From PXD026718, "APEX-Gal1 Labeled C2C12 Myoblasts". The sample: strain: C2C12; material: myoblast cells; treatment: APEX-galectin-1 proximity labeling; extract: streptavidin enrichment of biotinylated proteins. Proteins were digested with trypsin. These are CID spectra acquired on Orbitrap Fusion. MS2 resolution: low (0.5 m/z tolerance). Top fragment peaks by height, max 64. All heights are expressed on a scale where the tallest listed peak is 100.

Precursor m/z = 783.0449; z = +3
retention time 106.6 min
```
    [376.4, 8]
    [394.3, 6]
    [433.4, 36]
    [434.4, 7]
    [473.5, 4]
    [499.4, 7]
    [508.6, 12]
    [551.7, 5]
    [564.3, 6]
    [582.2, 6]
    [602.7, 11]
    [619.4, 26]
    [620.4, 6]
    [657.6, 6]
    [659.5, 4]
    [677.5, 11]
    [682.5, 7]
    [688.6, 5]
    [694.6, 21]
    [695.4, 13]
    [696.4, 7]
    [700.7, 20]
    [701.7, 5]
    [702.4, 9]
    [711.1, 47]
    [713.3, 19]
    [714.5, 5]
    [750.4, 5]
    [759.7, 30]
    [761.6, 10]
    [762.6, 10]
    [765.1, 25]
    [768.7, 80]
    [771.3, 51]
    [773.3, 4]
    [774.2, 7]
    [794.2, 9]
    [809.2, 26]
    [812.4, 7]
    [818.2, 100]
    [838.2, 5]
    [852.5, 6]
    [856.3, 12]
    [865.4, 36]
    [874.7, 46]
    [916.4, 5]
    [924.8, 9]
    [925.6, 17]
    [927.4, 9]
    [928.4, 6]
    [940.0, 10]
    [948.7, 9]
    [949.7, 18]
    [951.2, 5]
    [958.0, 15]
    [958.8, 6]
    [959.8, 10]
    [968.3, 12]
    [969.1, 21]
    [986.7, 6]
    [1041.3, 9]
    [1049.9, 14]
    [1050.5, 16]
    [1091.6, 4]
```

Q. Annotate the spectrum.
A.
376.4 y1
433.4 y2
619.4 y3
508.6 y7^2
602.7 y9^2
682.5 y10^2
711.1 y11^2
768.7 y12^2
818.2 y13^2
874.7 y14^2
924.8 y15^2
1049.9 y17^2
700.7 y17^3
713.3 b6
812.4 b7
927.4 b8
865.4 b16^2
958.0 b17^2
986.7 b18^2
582.2 b5-H2O
434.4 y2 iso1
620.4 y3 iso1
928.4 b8 iso1

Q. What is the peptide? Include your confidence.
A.
1. FTYSTLVDGC[+57.0215]TSHTGTWGK[+229.1629] (99%)

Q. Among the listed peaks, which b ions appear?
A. b6, b7, b8, b16, b17 and b18.

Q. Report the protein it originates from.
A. Collagen alpha-1(I) chain (Col1a1, P11087), residues 1395 to 1413.

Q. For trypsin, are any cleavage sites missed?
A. The peptide contains none.

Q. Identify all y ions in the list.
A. y1, y2, y3, y7, y9, y10, y11, y12, y13, y14, y15 and y17.